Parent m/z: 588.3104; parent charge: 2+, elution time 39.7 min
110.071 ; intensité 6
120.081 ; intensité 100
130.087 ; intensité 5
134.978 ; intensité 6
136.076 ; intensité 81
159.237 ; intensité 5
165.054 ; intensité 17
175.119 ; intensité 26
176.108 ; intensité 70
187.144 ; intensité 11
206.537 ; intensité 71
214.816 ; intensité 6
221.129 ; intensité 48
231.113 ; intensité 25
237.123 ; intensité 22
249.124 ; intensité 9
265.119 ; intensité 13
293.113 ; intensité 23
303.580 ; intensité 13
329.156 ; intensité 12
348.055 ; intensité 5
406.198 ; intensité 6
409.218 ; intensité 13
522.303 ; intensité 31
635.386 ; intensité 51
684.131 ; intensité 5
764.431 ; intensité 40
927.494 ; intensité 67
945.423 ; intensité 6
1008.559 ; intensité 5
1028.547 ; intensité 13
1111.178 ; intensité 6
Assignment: FTYELLAYR
Confidence: firm, 99%
Modified residues: none
Error: +3.4 ppm
Share of listed intensity explained: 70%
Backbone bonds with an ion: 7 of 8
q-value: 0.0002
Source protein: tRNA(Ile2) 2-agmatinylcytidine synthetase TiaS (tiaS, A0A5C0XU96)
Position in protein: 157-165
Species: Pyrococcus furiosus
Observed mass: 1174.606 Da
Order not shown by the fragments: A7-Y8
Matched peaks:
175.119  y1
409.218  y3
522.303  y4
635.386  y5
764.431  y6
927.494  y7
1028.547  y8
249.124  b2
231.113  b2-H2O
221.129  a2
237.123  TY-CO internal
265.119  TY internal
293.113  YE internal
406.198  YEL internal
120.081  imm F
136.076  imm Y

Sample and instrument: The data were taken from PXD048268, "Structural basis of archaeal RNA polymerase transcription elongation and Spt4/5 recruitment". The specimen is from Pyrococcus furiosus. Structure-function study of archaeal RNA polymerase and Spt4/5 in Pyrococcus furiosus. Affinity purification-mass spectrometry compared His-tagged RNA polymerase (rpoD-tagged strain) pulldowns with a His-tag-only control strain to identify interacting proteins, four replicates each. Conditions of this sample: material: His-tag affinity eluate from cell lysate; genotype: His-tagged rpoD (RNA polymerase subunit D); treatment: pulldown bait: His-tagged RNA polymerase; time: 12 hours growth; medium: half-strength SME with yeast extract, peptone, pyruvate; setting: 95 °C, anaerobic. Digested with trypsin. Instrument for these spectra: Q Exactive HF.